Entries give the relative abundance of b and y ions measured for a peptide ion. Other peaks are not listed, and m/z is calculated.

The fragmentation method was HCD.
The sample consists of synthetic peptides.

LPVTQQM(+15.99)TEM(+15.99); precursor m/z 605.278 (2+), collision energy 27
peak 166.053 999 [y_1] / peak 211.144 112 [b_2] /
peak 295.096 109 [y_2] / peak 310.213 78 [b_3] /
peak 396.144 60 [y_3] / peak 411.260 40 [b_4] /
peak 539.319 41 [b_5] / peak 543.179 33 [y_4] /
peak 667.377 116 [b_6] / peak 671.237 24 [y_5] /
peak 814.413 146 [b_7] / peak 915.460 146 [b_8] /
peak 1044.503 387 [b_9]

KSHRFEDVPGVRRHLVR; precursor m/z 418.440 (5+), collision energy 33
peak 175.119 183 [y_1] / peak 177.100 4 [b_3 2+] /
peak 216.134 7 [b_2] / peak 255.151 3 [b_4 2+] /
peak 262.669 34 [y_4 2+] / peak 274.187 20 [y_2] /
peak 300.816 3 [b_7 3+] / peak 331.546 5 [y_8 3+] /
peak 340.719 12 [y_5 2+] / peak 363.897 156 [y_9 3+] /
peak 366.189 3 [b_9 3+] / peak 387.271 25 [y_3] /
peak 396.919 999 [y_10 3+] / peak 435.262 42 [y_11 3+] /
peak 450.720 14 [b_7 2+] / peak 470.253 12 [b_12 3+] /
peak 478.276 20 [y_12 3+] / peak 496.815 21 [y_8 2+] /
peak 524.330 71 [y_4] / peak 527.299 39 [y_13 3+] /
peak 545.341 140 [y_9 2+] / peak 579.332 11 [y_14 3+] /
peak 594.875 12 [y_10 2+] / peak 652.389 8 [y_11 2+]

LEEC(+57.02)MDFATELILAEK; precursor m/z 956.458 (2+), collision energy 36
peak 147.113 200 [y_1] / peak 243.134 999 [b_2] /
peak 276.155 198 [y_2] / peak 347.193 517 [y_3] /
peak 372.177 286 [b_3] / peak 460.277 657 [y_4] /
peak 532.207 58 [b_4] / peak 573.361 360 [y_5] /
peak 686.445 135 [y_6] / peak 815.487 132 [y_7] /
peak 916.535 264 [y_8] / peak 987.572 358 [y_9] /
peak 1134.641 167 [y_10] / peak 1249.667 145 [y_11] /
peak 1380.708 110 [y_12]

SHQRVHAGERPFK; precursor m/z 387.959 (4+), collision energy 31
peak 147.113 323 [y_1] / peak 225.098 999 [b_2] /
peak 314.503 166 [y_8 3+] / peak 373.196 165 [b_6 2+] /
peak 386.867 115 [b_10 3+] / peak 391.234 142 [y_3] /
peak 399.560 249 [y_10 3+] / peak 402.722 527 [y_7 2+] /
peak 419.218 140 [b_11 3+] / peak 442.246 801 [y_11 3+] /
peak 468.241 295 [b_12 3+] / peak 471.251 108 [y_8 2+] /
peak 487.932 258 [y_12 3+] / peak 509.258 123 [b_4] /
peak 608.326 120 [b_5] / peak 662.865 157 [y_11 2+] /
peak 733.399 384 [y_6] / peak 804.436 347 [y_7]

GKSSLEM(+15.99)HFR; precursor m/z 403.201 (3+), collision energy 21
peak 175.119 43 [y_1] / peak 186.124 209 [b_2] /
peak 230.127 15 [y_3 2+] / peak 273.156 11 [b_3] /
peak 303.644 92 [y_4 2+] / peak 322.187 65 [y_2] /
peak 360.188 8 [b_4] / peak 368.166 31 [y_5 2+] /
peak 424.708 54 [y_6 2+] / peak 443.708 14 [b_8 2+] /
peak 459.246 90 [y_3] / peak 468.224 116 [y_7 2+] /
peak 511.740 999 [y_8 2+] / peak 602.314 29 [b_6] /
peak 606.282 44 [y_4] / peak 735.324 38 [y_5] /
peak 749.350 10 [b_7] / peak 848.408 10 [y_6]

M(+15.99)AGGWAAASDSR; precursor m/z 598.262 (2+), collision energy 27
peak 175.119 14 [y_1] / peak 219.080 518 [b_2] /
peak 262.151 353 [y_2] / peak 276.101 116 [b_3] /
peak 333.123 179 [b_4] / peak 377.178 49 [y_3] /
peak 432.204 14 [y_8 2+] / peak 464.210 206 [y_4] /
peak 489.225 6 [y_10 2+] / peak 519.202 201 [b_5] /
peak 524.744 6 [y_11 2+] / peak 535.247 436 [y_5] /
peak 590.239 188 [b_6] / peak 606.284 682 [y_6] /
peak 661.276 79 [b_7] / peak 677.321 999 [y_7] /
peak 732.313 42 [b_8] / peak 819.345 5 [b_9] /
peak 863.401 297 [y_8] / peak 920.422 336 [y_9] /
peak 934.372 37 [b_10] / peak 977.444 783 [y_10] /
peak 1048.481 146 [y_11]

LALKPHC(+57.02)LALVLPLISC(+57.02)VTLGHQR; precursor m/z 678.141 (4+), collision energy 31
peak 175.119 303 [y_1] / peak 185.128 542 [b_2] /
peak 298.213 155 [b_3] / peak 303.178 132 [y_2] /
peak 356.198 54 [y_6 2+] / peak 410.729 367 [b_7 2+] /
peak 440.236 180 [y_3] / peak 460.919 193 [y_12 3+] /
peak 467.271 203 [b_8 2+] / peak 485.748 73 [y_8 2+] /
peak 497.258 715 [y_4] / peak 502.789 641 [b_9 2+] /
peak 529.264 139 [y_9 2+] / peak 559.331 669 [b_10 2+] /
peak 585.806 226 [y_10 2+] / peak 608.865 525 [b_11 2+] /
peak 610.342 295 [y_5] / peak 642.348 131 [y_11 2+] /
peak 665.407 345 [b_12 2+] / peak 690.874 999 [y_12 2+] /
peak 711.390 587 [y_6] / peak 738.435 61 [b_20 3+] /
peak 747.417 238 [y_13 2+] / peak 770.476 132 [b_14 2+] /
peak 796.951 86 [y_14 2+] / peak 810.458 302 [y_7] /
peak 820.450 153 [b_7] / peak 933.534 148 [b_8] /
peak 945.553 59 [y_17 2+] / peak 970.489 203 [y_8] /
peak 1004.571 117 [b_9] / peak 1057.521 626 [y_9] /
peak 1117.655 67 [b_10] / peak 1170.605 166 [y_10] /
peak 1329.807 79 [b_12] / peak 1380.742 127 [y_12]

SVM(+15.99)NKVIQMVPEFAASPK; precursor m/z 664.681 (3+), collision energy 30
peak 147.113 87 [y_1] / peak 187.108 130 [b_2] /
peak 244.166 110 [y_2] / peak 331.198 67 [y_3] /
peak 402.235 21 [y_4] / peak 423.721 244 [y_8 2+] /
peak 458.750 31 [b_8 2+] / peak 473.256 39 [y_9 2+] /
peak 524.270 117 [b_9 2+] / peak 576.281 21 [b_5] /
peak 620.340 111 [y_6] / peak 659.347 75 [y_12 2+] /
peak 749.383 66 [y_7] / peak 846.436 999 [y_8] /
peak 903.468 183 [y_16 2+] / peak 916.492 82 [b_8] /
peak 945.504 76 [y_9] / peak 1047.533 85 [b_9]

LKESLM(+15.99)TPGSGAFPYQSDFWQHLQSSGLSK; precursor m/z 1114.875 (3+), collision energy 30
peak 147.113 113 [y_1] / peak 234.145 707 [y_2] /
peak 242.186 352 [b_2] / peak 371.229 304 [b_3] /
peak 404.250 443 [y_4] / peak 458.261 129 [b_4] /
peak 478.762 131 [y_9 2+] / peak 491.282 426 [y_5] /
peak 571.345 134 [b_5] / peak 578.314 791 [y_6] /
peak 706.373 567 [y_7] / peak 709.365 157 [y_12 2+] /
peak 718.380 193 [b_6] / peak 819.457 999 [y_8] /
peak 956.516 942 [y_9] / peak 1004.482 955 [y_17 2+] /
peak 1078.016 142 [y_18 2+] / peak 1084.575 369 [y_10] /
peak 1188.593 375 [b_12] / peak 1262.584 826 [b_22 2+] /
peak 1262.598 826 [y_23 2+] / peak 1335.661 433 [b_13] /
peak 1417.722 208 [y_12]

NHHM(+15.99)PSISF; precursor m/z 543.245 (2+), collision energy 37
peak 166.086 999 [y_1] / peak 252.109 339 [b_2] /
peak 253.118 824 [y_2] / peak 268.605 220 [b_4 2+] /
peak 317.132 49 [b_5 2+] / peak 360.648 499 [b_6 2+] /
peak 389.168 544 [b_3] / peak 536.203 702 [b_4] /
peak 550.287 34 [y_5] / peak 720.288 144 [b_6] /
peak 833.372 65 [b_7] / peak 834.381 27 [y_7] /
peak 920.404 26 [b_8]

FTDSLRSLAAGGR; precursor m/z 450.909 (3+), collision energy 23
peak 175.119 8 [y_1] / peak 180.603 10 [y_4 2+] /
peak 216.122 12 [y_5 2+] / peak 232.140 3 [y_2] /
peak 249.123 194 [b_2] / peak 272.664 2 [y_6 2+] /
peak 289.162 45 [y_3] / peak 316.180 1 [y_7 2+] /
peak 360.199 68 [y_4] / peak 360.687 10 [b_6 2+] /
peak 364.150 14 [b_3] / peak 394.230 25 [y_8 2+] /
peak 404.203 11 [b_7 2+] / peak 431.236 97 [y_5] /
peak 450.772 132 [y_9 2+] / peak 460.745 18 [b_8 2+] /
peak 494.288 173 [y_10 2+] / peak 496.264 11 [b_9 2+] /
peak 531.783 3 [b_10 2+] / peak 551.802 999 [y_11 2+] /
peak 560.293 1 [b_11 2+] / peak 602.326 529 [y_12 2+] /
peak 631.352 7 [y_7] / peak 720.367 2 [b_6] /
peak 807.400 6 [b_7] / peak 920.484 6 [b_8] /
peak 991.521 3 [b_9]

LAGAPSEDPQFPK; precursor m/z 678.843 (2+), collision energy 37
peak 147.113 55 [y_1] / peak 185.128 444 [b_2] /
peak 242.150 999 [b_3] / peak 244.166 289 [y_2] /
peak 313.187 48 [b_4] / peak 391.234 211 [y_3] /
peak 519.293 23 [y_4] / peak 522.753 128 [y_9 2+] /
peak 616.345 778 [y_5] / peak 731.372 58 [y_6] /
peak 860.415 61 [y_7] / peak 947.447 172 [y_8] /
peak 1044.500 315 [y_9] / peak 1115.537 8 [y_10] /
peak 1172.558 36 [y_11] / peak 1243.595 14 [y_12]

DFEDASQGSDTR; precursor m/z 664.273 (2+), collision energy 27
peak 175.119 64 [y_1] / peak 263.103 579 [b_2] /
peak 276.167 368 [y_2] / peak 391.194 93 [y_3] /
peak 392.145 288 [b_3] / peak 478.226 148 [y_4] /
peak 507.172 237 [b_4] / peak 533.226 129 [y_10 2+] /
peak 535.247 717 [y_5] / peak 578.209 195 [b_5] /
peak 663.306 441 [y_6] / peak 665.241 81 [b_6] /
peak 750.338 999 [y_7] / peak 821.375 486 [y_8] /
peak 936.402 746 [y_9] / peak 1065.444 485 [y_10]